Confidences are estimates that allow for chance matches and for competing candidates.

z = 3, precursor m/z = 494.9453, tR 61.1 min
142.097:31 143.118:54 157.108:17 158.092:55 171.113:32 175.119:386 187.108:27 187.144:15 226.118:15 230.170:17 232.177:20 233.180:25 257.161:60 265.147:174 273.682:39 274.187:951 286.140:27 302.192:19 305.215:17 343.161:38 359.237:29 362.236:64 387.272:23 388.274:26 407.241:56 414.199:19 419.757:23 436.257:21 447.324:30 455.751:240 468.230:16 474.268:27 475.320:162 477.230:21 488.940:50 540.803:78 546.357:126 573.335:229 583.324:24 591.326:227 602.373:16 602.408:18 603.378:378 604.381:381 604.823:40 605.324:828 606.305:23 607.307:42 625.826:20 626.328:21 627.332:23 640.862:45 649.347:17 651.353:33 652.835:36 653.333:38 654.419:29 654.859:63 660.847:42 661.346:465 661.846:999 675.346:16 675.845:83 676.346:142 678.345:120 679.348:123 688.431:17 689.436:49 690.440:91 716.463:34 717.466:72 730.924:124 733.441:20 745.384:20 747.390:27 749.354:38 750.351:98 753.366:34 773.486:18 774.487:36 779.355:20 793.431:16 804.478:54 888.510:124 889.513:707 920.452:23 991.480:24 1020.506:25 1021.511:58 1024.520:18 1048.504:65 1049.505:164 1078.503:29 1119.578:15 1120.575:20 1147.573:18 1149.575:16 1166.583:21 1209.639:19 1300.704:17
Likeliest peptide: [TMTpro]-GIAGLGDVAEVR with a sodium ion in place of a proton (+21.982 Da); the site is not settled
Confidence: good, 90%
Protein: Glycogen phosphorylase, brain form (Pygb, Q8CI94) | Taxon: Mus musculus | Observed mass: 1481.814 Da
Peak annotations:
274.187	y2
175.119	y1
603.378	b4
573.335	y5
475.320	b2
546.357	b3
362.236	b1
257.161	y2-NH3
158.092	y1-NH3
488.940	p-H2O+++
749.354	y7-H2O
716.463	b5
447.324	a2
474.268	y4
991.480	y10-NH3
920.452	y9-NH3
1209.639	b10
773.486	b6
305.215	intact tag
157.108	y1-H2O

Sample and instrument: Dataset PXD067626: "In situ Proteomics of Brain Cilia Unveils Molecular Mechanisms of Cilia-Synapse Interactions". organism=Mus musculus. The sample: extract: streptavidin-enriched biotinylated proteins; fraction: fraction 4. The proteins underwent trypsin digestion. Fragmentation technique: HCD.